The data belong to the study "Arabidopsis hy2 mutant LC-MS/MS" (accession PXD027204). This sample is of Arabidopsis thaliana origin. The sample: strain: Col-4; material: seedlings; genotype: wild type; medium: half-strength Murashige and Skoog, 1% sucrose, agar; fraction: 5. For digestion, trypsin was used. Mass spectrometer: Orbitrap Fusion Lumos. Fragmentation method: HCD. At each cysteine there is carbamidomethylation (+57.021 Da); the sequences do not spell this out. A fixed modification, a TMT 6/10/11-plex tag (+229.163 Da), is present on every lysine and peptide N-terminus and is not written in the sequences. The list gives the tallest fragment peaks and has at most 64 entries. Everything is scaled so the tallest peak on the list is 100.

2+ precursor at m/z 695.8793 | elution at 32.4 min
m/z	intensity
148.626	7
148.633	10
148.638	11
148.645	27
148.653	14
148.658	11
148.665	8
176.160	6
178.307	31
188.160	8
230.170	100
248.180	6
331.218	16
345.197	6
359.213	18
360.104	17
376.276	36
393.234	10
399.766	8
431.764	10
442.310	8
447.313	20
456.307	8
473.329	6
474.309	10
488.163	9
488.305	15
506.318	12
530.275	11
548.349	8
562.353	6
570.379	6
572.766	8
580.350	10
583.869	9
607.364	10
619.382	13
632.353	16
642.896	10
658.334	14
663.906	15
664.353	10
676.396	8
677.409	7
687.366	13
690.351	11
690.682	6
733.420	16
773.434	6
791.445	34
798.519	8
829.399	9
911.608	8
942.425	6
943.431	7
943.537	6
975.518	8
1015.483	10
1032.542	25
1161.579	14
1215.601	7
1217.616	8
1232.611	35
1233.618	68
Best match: EGGGQGGGWK, probability 99%
Modified residues: only the fixed ones
Elemental formula: C55[13C]8H97N15[15N]2O18
Calculated mass: 1389.7407 Da
Precursor mass error: +2.4 ppm
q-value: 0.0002
Source protein: Glycine-rich protein family (MJE4.15, Q9FJS3)
Residues: 166-175
Ion assignments: 230.170 [cleaved tag], 376.276 [y1], 1032.542 [y9], 359.213 [b1], 331.218 [a1], 733.420 [y5], 658.334 [b5], 687.366 [precursor-NH3(2+)], 619.382 [y3], 530.275 [b4], 1015.483 [b9], 829.399 [b8], 676.396 [y4], 975.518 [y8], 562.353 [y2]